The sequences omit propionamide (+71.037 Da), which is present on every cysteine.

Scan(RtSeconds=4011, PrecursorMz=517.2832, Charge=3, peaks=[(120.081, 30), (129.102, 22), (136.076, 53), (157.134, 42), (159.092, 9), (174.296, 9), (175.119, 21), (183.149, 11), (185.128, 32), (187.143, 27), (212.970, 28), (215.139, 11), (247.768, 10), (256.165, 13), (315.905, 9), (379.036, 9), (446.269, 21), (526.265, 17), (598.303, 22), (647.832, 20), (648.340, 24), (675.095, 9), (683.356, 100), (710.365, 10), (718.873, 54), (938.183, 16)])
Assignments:
175.119 → y1
446.269 → y4
598.303 → y11^2
647.832 → y12^2
683.356 → y13^2
718.873 → y14^2
185.128 → b2
256.165 → b3
710.365 → y14-NH3^2
157.134 → a2
648.340 → y12^2+i
Putative IDs:
  LAAVDATVNQVLASR with a sodium ion in place of a proton (+21.982 Da) (unlocalised)	40%
  anything else	60%
Neutral mass: 1548.828 Da

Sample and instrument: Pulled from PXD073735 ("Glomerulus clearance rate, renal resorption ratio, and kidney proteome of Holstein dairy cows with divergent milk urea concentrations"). Taxon: Bos taurus. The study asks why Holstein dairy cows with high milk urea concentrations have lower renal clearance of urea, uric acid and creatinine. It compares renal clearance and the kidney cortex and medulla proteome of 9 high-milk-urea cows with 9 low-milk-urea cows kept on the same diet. Proteolysis: trypsin. Instrument of acquisition: Q Exactive HF.